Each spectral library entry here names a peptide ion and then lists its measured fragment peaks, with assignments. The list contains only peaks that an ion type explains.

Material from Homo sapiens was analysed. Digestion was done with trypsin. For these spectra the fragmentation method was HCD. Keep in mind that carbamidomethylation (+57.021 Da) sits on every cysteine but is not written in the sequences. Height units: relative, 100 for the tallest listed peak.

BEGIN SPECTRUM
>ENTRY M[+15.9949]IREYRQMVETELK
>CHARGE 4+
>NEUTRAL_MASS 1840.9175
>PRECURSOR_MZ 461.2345
# Mass	Relative (%)	ion
619.330	24	y5
601.319	16	y5-H2O
562.770	51	b8++
497.248	55	b7++
490.286	21	y4
445.237	16	prec-CH4SO++++
433.221	15	b6++
371.229	10	y3-H2O
260.196	43	y2
147.113	61	y1
136.076	23	Y immonium
130.086	42	y1-NH3
129.102	100	y1-H2O
104.053	21	M immonium
102.055	36	E immonium
END SPECTRUM
Certainty: 0.98

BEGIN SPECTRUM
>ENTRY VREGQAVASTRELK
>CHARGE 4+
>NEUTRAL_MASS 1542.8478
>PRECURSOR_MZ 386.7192
# Mass	Relative (%)	ion
804.455	44	y7
733.420	36	y6
641.337	30	b6
624.309	25	b6-NH3
613.341	18	a6
570.298	36	b5
487.783	17	y9++
452.266	31	y8++
442.240	22	b4
402.732	100	y7++
367.213	24	y6++
260.197	27	y2
256.177	11	b2
239.150	20	b2-NH3
171.113	29	internal AV
147.113	35	y1
143.118	50	internal AV-CO
130.086	30	y1-NH3
129.102	49	y1-H2O
102.055	9	E immonium
101.071	13	Q immonium
END SPECTRUM
Certainty: 0.99

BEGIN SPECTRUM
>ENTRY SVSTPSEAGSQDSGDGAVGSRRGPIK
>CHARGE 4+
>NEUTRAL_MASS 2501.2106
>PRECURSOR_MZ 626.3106
# Mass	Relative (%)	ion
1064.520	12	y22++
1015.995	12	y21++
1006.992	5	y21-H2O++
972.482	11	y20++
907.957	19	y19++
872.439	27	y18++
863.439	6	y18-H2O++
843.928	14	y17++
800.413	19	y16++
791.903	10	y16-NH3++
736.383	49	y15++
710.017	49	y22+++
678.870	39	y14++
635.355	18	y13++
606.843	6	y12++
549.331	31	y11++
385.173	10	internal PSEA
357.176	11	b4-H2O
314.134	9	internal PSE
296.124	6	internal PSE-H2O
256.129	6	b3-H2O
189.087	9	internal ST
187.108	39	b2
185.092	8	internal PS
161.092	6	internal ST-CO
159.113	100	a2
157.097	5	internal VG
147.113	5	y1
129.102	11	y1-H2O
END SPECTRUM
Certainty: 0.99

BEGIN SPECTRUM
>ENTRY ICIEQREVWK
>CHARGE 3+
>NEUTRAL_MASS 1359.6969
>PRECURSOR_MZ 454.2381
# Mass	Relative (%)	ion
974.501	23	y7
845.458	9	y6
624.313	100	y9++
615.800	8	y9-NH3++
544.297	55	y8++
487.755	19	y7++
423.234	12	y6++
333.191	28	y2
316.165	8	y2-NH3
274.122	25	b2
246.126	48	a2
159.092	39	W immonium
147.112	47	y1
133.043	11	C(cam) immonium
130.086	34	y1-NH3
129.102	40	y1-H2O
102.055	7	E immonium
END SPECTRUM
Certainty: 0.99

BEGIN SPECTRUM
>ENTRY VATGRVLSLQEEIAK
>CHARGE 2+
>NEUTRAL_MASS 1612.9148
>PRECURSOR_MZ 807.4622
# Mass	Relative (%)	ion
1467.814	39	b14
1396.780	52	b13
1283.695	98	b12
1154.654	28	b11
1025.617	25	b10
897.559	28	b9
798.466	21	prec-H2O++
697.435	36	b7
642.350	42	b12++
577.830	31	b11++
460.275	20	y4
331.233	36	y3
218.149	92	y2
200.139	17	y2-H2O
171.112	21	b2
147.113	89	y1
130.086	44	y1-NH3
129.102	100	y1-H2O
END SPECTRUM
Certainty: 0.99